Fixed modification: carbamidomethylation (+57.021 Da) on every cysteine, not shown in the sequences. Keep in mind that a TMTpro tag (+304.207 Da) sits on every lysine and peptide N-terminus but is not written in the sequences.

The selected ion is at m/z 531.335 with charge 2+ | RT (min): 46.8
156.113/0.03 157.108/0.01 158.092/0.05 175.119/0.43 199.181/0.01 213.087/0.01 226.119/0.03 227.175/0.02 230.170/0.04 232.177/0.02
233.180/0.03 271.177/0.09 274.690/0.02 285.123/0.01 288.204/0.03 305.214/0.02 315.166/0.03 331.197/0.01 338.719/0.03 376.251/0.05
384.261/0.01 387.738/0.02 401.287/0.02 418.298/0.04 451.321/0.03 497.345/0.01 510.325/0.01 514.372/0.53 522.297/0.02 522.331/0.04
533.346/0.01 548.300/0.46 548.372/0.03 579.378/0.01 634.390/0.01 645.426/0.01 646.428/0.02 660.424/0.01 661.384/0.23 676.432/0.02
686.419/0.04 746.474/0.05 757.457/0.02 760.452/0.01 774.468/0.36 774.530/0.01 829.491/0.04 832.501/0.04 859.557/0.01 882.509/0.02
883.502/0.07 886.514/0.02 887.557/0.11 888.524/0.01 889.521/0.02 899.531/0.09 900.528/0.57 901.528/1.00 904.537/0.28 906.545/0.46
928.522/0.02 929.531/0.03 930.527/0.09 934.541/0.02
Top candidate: AGDLLLR, 95%
Modified residues: only the fixed ones | Matched intensity: 44% | Backbone bonds with an ion: 5 of 6 | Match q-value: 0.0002 | Residues the ladder does not order: G2-D3
Assignments:
y1-18 157.108
y1-17 158.092
y1 175.119
LL-28 internal 199.181
LL internal 227.175
y2-17 271.177
y2 288.204
whole tag 305.214
b1 376.251
y3-17 384.261
y3 401.287
y4-17 497.345
y4 514.372
p-18(2+) 522.331
b3 548.300
b4 661.384
y6 686.419
a5 746.474
b5 774.468
a6 859.557
b6 887.557

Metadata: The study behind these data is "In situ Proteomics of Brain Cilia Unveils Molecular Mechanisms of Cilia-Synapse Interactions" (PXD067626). Organism of origin: Mus musculus. Recorded for this sample: extract: streptavidin-enriched biotinylated proteins; fraction: fraction 6. The proteins were cleaved with trypsin. Fragmented by HCD.